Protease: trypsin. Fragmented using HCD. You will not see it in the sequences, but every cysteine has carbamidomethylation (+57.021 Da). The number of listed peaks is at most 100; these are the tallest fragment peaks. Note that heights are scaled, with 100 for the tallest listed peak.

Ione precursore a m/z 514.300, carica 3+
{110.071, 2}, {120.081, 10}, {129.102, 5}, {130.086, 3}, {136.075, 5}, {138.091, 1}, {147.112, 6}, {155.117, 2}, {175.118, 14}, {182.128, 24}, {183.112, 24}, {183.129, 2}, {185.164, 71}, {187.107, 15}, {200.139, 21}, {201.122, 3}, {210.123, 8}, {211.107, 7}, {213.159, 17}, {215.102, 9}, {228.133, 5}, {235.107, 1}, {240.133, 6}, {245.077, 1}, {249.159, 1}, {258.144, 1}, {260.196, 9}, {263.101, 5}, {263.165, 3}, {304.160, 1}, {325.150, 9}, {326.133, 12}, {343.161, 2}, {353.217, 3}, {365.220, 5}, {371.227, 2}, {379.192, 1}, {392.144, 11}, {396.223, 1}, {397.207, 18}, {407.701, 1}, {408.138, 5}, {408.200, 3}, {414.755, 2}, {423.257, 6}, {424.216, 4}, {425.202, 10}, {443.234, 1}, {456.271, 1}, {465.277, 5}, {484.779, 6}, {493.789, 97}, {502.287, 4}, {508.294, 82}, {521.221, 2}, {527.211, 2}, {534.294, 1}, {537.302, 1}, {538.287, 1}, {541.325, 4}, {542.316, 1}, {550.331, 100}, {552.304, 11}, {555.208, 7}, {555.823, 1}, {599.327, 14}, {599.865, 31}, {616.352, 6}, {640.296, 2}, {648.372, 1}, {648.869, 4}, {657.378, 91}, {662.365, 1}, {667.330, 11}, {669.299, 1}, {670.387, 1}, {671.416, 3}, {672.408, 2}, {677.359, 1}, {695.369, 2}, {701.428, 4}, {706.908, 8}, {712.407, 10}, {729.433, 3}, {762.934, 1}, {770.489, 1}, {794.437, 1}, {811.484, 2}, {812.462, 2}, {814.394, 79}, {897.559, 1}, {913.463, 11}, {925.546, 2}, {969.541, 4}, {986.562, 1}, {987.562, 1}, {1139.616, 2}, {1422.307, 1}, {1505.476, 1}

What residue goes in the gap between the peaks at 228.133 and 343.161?
The difference is 115.028, which corresponds to aspartate (D), residue mass 115.027.

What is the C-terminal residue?
R, that is, arginine.

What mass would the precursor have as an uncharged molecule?
It is 1539.878 Da, since (m/z − 1.00728) × 3 gives that value.

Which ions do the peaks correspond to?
[(175.118, "y1"), (183.112, "TV-H2O internal"), (185.164, "VL-CO internal"), (187.107, "VD-CO internal"), (200.139, "a2"), (201.122, "TV internal"), (210.123, "b2-H2O"), (211.107, "b2-NH3"), (213.159, "VL internal"), (215.102, "VD internal"), (228.133, "b2"), (240.133, "GTV-H2O internal"), (258.144, "GTV internal"), (304.160, "y2"), (325.150, "b3-H2O"), (326.133, "b3-NH3"), (343.161, "b3"), (365.220, "y6++"), (371.227, "VLGT internal"), (414.755, "y7++"), (424.216, "b4-H2O"), (425.202, "b4-NH3"), (443.234, "y3-NH3"), (456.271, "y8-H2O++"), (465.277, "y8++"), (484.779, "y9-H2O++"), (493.789, "y9++"), (508.294, "p-H2O+++"), (537.302, "b5-H2O"), (538.287, "b5-NH3"), (541.325, "y4-H2O"), (550.331, "y10++"), (599.327, "y5-NH3"), (599.865, "y11++"), (616.352, "y5"), (648.372, "y12-H2O++"), (648.869, "y12-NH3++"), (657.378, "y12++"), (695.369, "b7-H2O"), (706.908, "y13++"), (712.407, "y6-NH3"), (729.433, "y6"), (794.437, "b8-H2O"), (811.484, "y7-NH3"), (969.541, "y9-NH3"), (986.562, "y9"), (987.562, "y9 M+1")]

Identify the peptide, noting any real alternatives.
QVDVLGTVIGVRER
Estimated confidence: confident

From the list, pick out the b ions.
b2 and b3.

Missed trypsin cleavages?
Yes: after R12 (1 in all).